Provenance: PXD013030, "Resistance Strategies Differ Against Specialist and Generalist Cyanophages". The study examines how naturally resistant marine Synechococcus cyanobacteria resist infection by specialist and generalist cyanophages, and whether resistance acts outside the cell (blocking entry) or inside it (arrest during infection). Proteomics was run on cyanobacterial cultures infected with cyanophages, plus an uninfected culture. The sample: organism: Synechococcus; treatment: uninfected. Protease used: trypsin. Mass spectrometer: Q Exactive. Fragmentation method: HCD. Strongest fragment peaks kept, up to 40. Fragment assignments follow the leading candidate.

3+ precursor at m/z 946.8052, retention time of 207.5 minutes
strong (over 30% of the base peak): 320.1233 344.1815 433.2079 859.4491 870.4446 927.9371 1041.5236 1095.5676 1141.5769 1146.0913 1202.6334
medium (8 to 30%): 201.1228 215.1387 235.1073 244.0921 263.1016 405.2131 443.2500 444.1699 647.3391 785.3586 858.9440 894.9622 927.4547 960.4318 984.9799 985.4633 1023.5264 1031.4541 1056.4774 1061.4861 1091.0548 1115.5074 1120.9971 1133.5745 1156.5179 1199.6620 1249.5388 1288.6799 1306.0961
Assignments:
927.4547 → y16(2+)
984.9799 → y17(2+) +D
1041.5236 → y18(2+) +L
1091.0548 → y19(2+) +V
1141.5769 → y20(2+) +T
444.1699 → b4
870.4446 → b8
Assignment: AEQDITVLDNPSNEEETFLFASIKK
Confidence: 0.90
Alternatives: none
Modified residues: none | Formula: C125H196N30O45 | Calculated monoisotopic mass: 2837.3971 Da | Mass error: -1.2 ppm | Matched intensity: 19% | Backbone bonds with an ion: 6 of 24 | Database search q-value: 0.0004 | Precursor neutral mass: 2837.394 Da | Residues the ladder does not order: A1-D4, N10-K25